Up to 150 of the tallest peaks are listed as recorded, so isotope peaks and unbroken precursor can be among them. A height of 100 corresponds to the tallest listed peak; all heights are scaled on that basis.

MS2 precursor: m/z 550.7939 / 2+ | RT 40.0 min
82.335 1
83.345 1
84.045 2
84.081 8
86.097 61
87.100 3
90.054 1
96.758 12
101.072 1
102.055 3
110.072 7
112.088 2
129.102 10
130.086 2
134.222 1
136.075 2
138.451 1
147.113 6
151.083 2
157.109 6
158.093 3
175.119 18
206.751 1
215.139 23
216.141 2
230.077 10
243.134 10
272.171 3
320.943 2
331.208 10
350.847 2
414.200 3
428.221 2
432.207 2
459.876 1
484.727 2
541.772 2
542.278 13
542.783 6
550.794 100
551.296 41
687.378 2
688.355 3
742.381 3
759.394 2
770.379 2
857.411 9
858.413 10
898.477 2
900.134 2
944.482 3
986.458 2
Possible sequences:
* RQEINEGVR | 0.95
PTMs: none
Chemical formula: C44H77N17O16
Calculated mass: 1099.5734 Da
Precursor error: -0.2 ppm
Backbone bonds with an ion: 5 of 8
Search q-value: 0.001
Residues the ladder does not order: Q2-E3, I4-E6
Explained peaks: immonium E-H2O (84.05), immonium L/I (86.10), immonium L/I M+1 (87.10), immonium Q (101.07), immonium E (102.06), immonium R-NH3 (112.09), y1-H2O (157.11), y1-NH3 (158.09), y1 (175.12), internal EI-CO (215.14), internal EI-CO M+1 (216.14), internal EI (243.13), y3 (331.21), b7^2 (414.20), precursor-NH3^2 (542.28), precursor-NH3^2 M+1 (542.78), precursor^2 (550.79), precursor^2 M+1 (551.30), y6 (687.38), a6 (742.38), b6 (770.38), y8 (944.48)

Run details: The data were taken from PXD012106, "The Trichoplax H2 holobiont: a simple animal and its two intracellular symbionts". The specimen is from Trichoplax sp. H2. Sample conditions: material: whole animals. The proteins underwent trypsin digestion. Instrument: Q Exactive, HCD.